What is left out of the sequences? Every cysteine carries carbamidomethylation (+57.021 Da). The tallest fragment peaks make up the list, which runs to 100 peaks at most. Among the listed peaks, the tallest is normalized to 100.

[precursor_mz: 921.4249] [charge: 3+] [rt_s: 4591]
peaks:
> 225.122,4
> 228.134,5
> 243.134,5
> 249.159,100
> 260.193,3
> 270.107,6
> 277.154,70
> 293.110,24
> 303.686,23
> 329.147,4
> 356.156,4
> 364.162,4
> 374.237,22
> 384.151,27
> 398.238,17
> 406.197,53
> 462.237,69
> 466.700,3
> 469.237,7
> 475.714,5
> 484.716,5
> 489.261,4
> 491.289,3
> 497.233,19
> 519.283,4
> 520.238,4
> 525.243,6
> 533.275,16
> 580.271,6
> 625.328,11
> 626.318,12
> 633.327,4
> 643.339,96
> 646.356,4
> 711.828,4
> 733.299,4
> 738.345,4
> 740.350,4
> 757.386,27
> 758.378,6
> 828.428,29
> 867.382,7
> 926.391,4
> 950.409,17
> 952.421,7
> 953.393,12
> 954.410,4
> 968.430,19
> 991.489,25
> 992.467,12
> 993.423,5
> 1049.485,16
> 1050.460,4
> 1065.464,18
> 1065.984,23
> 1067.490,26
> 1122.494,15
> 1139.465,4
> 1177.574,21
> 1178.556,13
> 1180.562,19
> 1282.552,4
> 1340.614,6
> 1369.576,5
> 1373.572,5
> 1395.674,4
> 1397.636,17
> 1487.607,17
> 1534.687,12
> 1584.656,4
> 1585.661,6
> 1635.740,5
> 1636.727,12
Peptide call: LYELNPEHMTHGYWYANPGDNIK
Conf.: 99%
Elemental formula: C126H176N32O37S
Calculated mass: 2761.2595 Da
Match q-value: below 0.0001
Precursor neutral mass: 2761.253 Da
Matched peaks:
mz,ion
260.193,y2
374.237,y3
489.261,y4
643.339,y6
757.386,y7
828.428,y8
991.489,y9
1177.574,y10
1340.614,y11
1397.636,y12
1534.687,y13
1635.740,y14
952.421,y16++
1065.464,y18++
1122.494,y19++
277.154,b2
406.197,b3
519.283,b4
633.327,b5
711.828,b12++
625.328,y6-H2O
626.318,y6-NH3
740.350,y7-NH3
580.271,y10-H2O++
249.159,a2
225.122,int(EL-H2O)
228.134,int(LN)
243.134,int(EL)
270.107,int(PGD)
293.110,int(YE)
364.162,int(PEH)
384.151,int(NPGD)
497.233,int(PGDNI)
520.238,int(YELN)

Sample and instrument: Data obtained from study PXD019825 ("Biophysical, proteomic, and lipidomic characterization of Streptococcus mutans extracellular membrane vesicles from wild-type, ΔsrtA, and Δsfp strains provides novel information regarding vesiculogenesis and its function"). The sample comes from Streptococcus mutans serotype C. Sample details: material: cytoplasmic membrane; medium: Terleckyj defined medium; genotype: wild type. Proteins were subjected to digestion with trypsin. Data acquired on Q Exactive HF.